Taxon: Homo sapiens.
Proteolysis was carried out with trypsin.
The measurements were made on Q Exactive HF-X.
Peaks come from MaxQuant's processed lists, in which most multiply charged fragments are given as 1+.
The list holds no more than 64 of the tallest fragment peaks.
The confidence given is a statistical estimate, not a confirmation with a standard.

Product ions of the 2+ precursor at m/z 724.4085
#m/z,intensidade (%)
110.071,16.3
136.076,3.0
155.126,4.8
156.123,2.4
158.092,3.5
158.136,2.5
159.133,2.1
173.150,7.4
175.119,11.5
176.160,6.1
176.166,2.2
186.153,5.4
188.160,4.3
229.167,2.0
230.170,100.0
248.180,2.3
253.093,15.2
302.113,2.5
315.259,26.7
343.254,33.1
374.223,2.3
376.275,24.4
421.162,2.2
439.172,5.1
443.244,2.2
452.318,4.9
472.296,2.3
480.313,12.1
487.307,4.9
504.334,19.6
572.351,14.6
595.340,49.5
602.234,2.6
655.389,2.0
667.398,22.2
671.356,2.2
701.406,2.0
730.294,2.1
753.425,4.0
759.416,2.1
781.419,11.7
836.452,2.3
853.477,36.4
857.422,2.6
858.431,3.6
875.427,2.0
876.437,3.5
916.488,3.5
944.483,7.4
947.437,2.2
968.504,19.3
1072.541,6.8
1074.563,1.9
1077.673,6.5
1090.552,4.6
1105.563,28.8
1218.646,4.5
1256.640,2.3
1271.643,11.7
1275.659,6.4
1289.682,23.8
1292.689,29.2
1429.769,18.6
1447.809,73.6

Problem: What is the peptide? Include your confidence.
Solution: (tmt)-IHDWYQK(tmt) [near certain]

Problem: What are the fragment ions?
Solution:
376.275  y1
504.334  y2
667.398  y3
853.477  y4
968.504  y5
1105.563  y6
343.254  b1
480.313  b2
595.340  b3
781.419  b4
944.483  b5
1072.541  b6
487.307  y2-NH3
836.452  y4-NH3
315.259  a1
452.318  a2
753.425  a4
916.488  a5
1447.809  precursor
253.093  internal HD
302.113  internal DW
439.172  internal HDW
602.234  internal HDWY
110.071  immonium H
136.076  immonium Y
230.170  intact tag

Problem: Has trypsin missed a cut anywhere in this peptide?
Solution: Count: 0.